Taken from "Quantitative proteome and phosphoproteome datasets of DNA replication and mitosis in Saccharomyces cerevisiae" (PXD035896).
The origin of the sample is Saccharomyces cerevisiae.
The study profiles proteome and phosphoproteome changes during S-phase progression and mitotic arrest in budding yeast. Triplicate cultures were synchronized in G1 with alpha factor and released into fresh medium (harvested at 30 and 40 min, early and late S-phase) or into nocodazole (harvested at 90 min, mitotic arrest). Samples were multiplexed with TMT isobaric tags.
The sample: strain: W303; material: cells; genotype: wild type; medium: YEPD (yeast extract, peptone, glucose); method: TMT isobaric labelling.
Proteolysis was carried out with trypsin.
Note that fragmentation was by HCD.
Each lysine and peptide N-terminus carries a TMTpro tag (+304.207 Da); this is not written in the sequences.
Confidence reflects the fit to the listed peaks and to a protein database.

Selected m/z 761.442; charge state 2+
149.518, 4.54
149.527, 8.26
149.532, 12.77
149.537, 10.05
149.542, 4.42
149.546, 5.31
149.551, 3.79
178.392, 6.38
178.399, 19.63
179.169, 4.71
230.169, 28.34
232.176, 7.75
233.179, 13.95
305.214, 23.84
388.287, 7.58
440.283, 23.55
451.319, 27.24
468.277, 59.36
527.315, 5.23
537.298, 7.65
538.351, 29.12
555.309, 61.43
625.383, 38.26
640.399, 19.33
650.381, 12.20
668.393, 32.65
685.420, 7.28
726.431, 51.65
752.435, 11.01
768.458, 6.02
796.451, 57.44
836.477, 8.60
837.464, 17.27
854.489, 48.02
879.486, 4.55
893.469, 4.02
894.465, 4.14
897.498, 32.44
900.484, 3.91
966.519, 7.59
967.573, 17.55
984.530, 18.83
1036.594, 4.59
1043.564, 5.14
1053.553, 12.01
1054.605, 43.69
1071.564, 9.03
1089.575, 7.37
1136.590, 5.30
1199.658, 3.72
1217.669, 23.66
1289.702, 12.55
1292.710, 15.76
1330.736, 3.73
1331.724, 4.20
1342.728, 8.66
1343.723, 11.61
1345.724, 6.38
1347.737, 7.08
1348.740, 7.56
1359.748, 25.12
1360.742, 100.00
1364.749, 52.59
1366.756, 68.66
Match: YSIQTSSK
Est. probability: 99%
Formula: C55[13C]14H114N12[15N]4O21; Theoretical neutral mass: 1520.8696 Da; Share of listed intensity explained: 57%; Cleavages seen: 7 of 7; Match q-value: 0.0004; Protein match: Actin-binding protein (ABP1, P15891); Species: Saccharomyces cerevisiae; Order not shown by the fragments: none
Annotation: tag ion (305.21), a1 (440.28), y1 (451.32), b1 (468.28), a2 (527.32), b2-H2O (537.30), y2 (538.35), b2 (555.31), y3 (625.38), a3 (640.40), b3-H2O (650.38), b3 (668.39), y4 (726.43), p-H2O^2 (752.44), a4 (768.46), b4 (796.45), y5-H2O (836.48), y5-NH3 (837.46), y5 (854.49), b5-H2O (879.49), b5 (897.50), b6-H2O (966.52), y6 (967.57), b6 (984.53), y7-H2O (1036.59), a7 (1043.56), b7-H2O (1053.55), y7 (1054.61), b7 (1071.56)